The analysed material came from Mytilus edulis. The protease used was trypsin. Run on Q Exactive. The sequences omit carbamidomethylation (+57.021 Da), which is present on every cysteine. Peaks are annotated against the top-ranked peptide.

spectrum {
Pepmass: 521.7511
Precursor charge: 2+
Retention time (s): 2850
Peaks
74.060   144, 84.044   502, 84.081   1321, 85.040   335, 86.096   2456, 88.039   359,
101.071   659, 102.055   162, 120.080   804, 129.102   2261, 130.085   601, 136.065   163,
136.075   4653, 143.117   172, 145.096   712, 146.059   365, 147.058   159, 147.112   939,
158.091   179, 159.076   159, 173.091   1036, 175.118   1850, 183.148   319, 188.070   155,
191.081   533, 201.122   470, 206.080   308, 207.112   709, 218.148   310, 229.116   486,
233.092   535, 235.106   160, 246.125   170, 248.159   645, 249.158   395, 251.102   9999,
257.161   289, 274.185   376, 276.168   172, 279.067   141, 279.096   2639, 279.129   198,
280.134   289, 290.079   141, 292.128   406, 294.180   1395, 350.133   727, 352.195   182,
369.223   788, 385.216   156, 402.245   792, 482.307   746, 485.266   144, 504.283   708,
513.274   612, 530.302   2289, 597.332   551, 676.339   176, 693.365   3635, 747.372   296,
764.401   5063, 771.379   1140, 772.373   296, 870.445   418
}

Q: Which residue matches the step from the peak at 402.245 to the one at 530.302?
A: Taking the difference yields 128.057, in agreement with glutamine (Q), residue mass 128.059.

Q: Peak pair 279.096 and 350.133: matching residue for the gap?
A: Here the gap is 71.037, a match for alanine (A) with its residue mass of 71.037.

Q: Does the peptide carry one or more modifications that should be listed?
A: No, none.

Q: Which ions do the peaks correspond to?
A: 175.118 [y1], 274.185 [y2], 402.245 [y3], 530.302 [y4], 693.365 [y5], 764.401 [y6], 279.096 [b2], 350.133 [b3], 158.091 [y1-NH3], 257.161 [y2-NH3], 385.216 [y3-NH3], 513.274 [y4-NH3], 676.339 [y5-NH3], 747.372 [y6-NH3], 88.039 [a1], 251.102 [a2], 207.112 [internal-YA-CO], 235.106 [internal-YA], 292.128 [internal-YQ], 84.044 [imm Q-NH3], 101.071 [imm Q], 136.075 [imm Y]

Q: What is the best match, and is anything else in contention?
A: DYAYQQVR
Certainty: 99%
Alternative assignments: n/a

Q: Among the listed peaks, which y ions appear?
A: y1, y2, y3, y4, y5 and y6.

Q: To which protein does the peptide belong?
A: CTNNA (MEDL_25726, A0A8S3RZT4), residues 155 to 162.

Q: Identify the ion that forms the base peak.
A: At m/z 251.102: a2, corresponding to the first 2 residues (DY), charge 1+, minus CO.

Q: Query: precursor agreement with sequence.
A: The expected m/z is 521.7513, making the error -0.3 ppm.